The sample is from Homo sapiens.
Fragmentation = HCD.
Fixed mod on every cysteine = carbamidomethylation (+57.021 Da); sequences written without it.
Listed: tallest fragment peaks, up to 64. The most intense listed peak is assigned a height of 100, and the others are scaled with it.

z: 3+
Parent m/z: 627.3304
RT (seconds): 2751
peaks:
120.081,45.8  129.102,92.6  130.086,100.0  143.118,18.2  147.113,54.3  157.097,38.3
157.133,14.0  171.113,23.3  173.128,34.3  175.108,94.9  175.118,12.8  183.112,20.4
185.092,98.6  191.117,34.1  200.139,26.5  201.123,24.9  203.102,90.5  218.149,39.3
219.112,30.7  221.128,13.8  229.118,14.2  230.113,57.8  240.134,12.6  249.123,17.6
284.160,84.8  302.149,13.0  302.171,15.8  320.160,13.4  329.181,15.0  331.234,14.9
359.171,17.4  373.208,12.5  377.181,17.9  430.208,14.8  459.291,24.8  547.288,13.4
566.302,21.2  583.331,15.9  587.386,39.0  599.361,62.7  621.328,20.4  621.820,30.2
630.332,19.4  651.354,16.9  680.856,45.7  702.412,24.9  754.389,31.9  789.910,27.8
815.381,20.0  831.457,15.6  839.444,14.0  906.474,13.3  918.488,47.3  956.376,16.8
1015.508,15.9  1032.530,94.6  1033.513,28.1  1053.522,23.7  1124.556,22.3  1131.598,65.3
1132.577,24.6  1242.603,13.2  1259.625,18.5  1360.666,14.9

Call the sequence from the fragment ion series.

The 3+ precursor ion, m/z 627.3304, has neutral mass 1878.969 Da.

y series, C-terminal residue first, counted from water plus a proton (19.018):
y1 147.113: +128.095 = K
y2 218.149: +71.036 = A
y3 331.234: +113.085 = L/I
y? 459.291: +128.057 = possibly Q, or A + G
y? 587.386: +128.095 = K
y? 702.412: +115.026 = D
y? 831.457: +129.045 = E
y? 918.488: +87.031 = S
y? 1032.530: +114.042 = N
y? 1131.598: +99.068 = V
The gap from the last y ion to the whole peptide (MH+) is 748.38, which corresponds to unidentified residues

b-ion series, N-terminus onward, starting at 1.007 (a proton):
b2 203.102: +202.095 = possibly A + M, or T + T
b3 302.171: +99.069 = V
b4 373.208: +71.037 = A
b6 621.328: +248.120 = possibly F + T

b 621.328 plus y 1131.598 differs from the neutral mass plus two protons by 128.06 = Q

These singly charged ions give only part of the sequence: {202.095}VA{248.120}QVNSEDK{128.057}LAK. Leu and Ile weigh the same, so both are written L.

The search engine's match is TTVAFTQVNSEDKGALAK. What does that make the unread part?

TT weighs 202.095, for the gap of 202.095.
FT weighs 248.116, for the gap of 248.120.
GA weighs 128.059, for the gap of 128.057.
The peptide's calculated mass is 1878.969 Da.

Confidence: 99%
Annotated peaks:
120.081,imm. F
129.102,y1-H2O
130.086,y1-NH3
143.118,internal VA-CO
147.113,y1
171.113,internal VA
175.108,a2
185.092,b2-H2O
191.117,internal AF-CO
200.139,y2-H2O
201.123,y2-NH3
203.102,b2
218.149,y2
219.112,internal AF
221.128,internal FT-CO
230.113,internal TQ
249.123,internal FT
284.160,b3-H2O
302.149,internal AFT-H2O
302.171,b3
320.160,internal AFT
329.181,internal TQV
331.234,y3
359.171,internal FTQ-H2O
373.208,b4
377.181,internal FTQ
459.291,y5
566.302,y11++
587.386,y6
621.328,b6
621.820,y12-NH3++
630.332,y12++
680.856,y13++
702.412,y7
754.389,y14++
789.910,y15++
831.457,y8
839.444,y16++
918.488,y9
1015.508,y10-NH3
1032.530,y10
1131.598,y11